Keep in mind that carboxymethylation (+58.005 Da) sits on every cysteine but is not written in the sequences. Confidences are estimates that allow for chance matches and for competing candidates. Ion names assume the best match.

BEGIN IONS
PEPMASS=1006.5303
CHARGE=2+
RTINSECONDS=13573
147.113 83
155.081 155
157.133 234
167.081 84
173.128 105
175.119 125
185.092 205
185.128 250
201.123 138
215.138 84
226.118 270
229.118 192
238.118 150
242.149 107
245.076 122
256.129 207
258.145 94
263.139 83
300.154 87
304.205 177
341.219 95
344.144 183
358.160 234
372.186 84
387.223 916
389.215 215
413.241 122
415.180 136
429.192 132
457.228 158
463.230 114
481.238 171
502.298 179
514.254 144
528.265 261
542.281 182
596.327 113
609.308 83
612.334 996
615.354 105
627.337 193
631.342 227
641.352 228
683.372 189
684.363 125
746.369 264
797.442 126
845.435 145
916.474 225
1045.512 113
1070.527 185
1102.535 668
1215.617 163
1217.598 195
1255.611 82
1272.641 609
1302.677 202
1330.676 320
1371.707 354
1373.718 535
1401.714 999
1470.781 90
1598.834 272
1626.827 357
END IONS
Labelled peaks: 147.113 y1, 389.215 y3, 502.298 y4, 631.342 y5, 746.369 y6, 845.435 y7, 916.474 y8, 1045.512 y9, 1102.535 y10, 1215.617 y11, 1272.641 y12, 1371.707 y13, 1470.781 y14, 185.128 b2, 413.241 b4, 542.281 b5, 641.352 b6, 797.442 b8, 258.145 y2-NH3, 372.186 y3-NH3, 514.254 y9-H2O++, 1255.611 y12-NH3, 157.133 a2, 300.154 int(LGE), 344.144 int(DEV), 358.160 int(LDE), 415.180 int(EAVD), 457.228 int(LDEV)
Top hit: AILDEVVGLGEAVDELNQK
Match confidence: 0.99
Calculated monoisotopic mass: 2011.0474 Da
Precursor mass error: -0.6 ppm
Intensity explained: 39%
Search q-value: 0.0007
Source protein: Nesprin-1 (SYNE1, U3E960)
Residues: 4718-4736
Protein's organism: Callithrix jacchus

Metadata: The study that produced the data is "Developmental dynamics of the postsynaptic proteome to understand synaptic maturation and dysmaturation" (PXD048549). The study's record names Callithrix jacchus and Mus musculus. The sample: health: normal; time: adult; extract: postsynaptic density fraction. Cleaved with trypsin. Measured on Q Exactive HF-X (HCD).